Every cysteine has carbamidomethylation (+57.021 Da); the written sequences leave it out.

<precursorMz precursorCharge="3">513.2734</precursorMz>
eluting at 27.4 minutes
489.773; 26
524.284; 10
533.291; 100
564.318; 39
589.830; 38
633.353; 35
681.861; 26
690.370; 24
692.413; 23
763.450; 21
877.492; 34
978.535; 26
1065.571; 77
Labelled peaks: 564.318 y4, 692.413 y5, 763.450 y6, 877.492 y7, 978.535 y8, 489.773 y8++, 1065.571 y9, 533.291 y9++, 589.830 y10++, 633.353 y11++, 690.370 y12++, 524.284 y9-H2O++, 681.861 y12-NH3++
Shortlist: {"GTNSISTNAKFEIR": 0.99}
Chemical formula: C65H108N20O23; Calculated monoisotopic mass: 1536.7896 Da; Precursor error: +5.7 ppm; Explained intensity: 100%; Bond coverage: 9 of 13

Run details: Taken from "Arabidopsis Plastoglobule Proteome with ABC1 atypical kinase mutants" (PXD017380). Sample species: Arabidopsis thaliana. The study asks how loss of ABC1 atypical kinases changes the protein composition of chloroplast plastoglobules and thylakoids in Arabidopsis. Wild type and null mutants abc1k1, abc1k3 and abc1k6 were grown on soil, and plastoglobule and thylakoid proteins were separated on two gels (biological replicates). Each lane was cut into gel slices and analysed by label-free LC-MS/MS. Proteolytic enzyme: trypsin. Run on Q Exactive.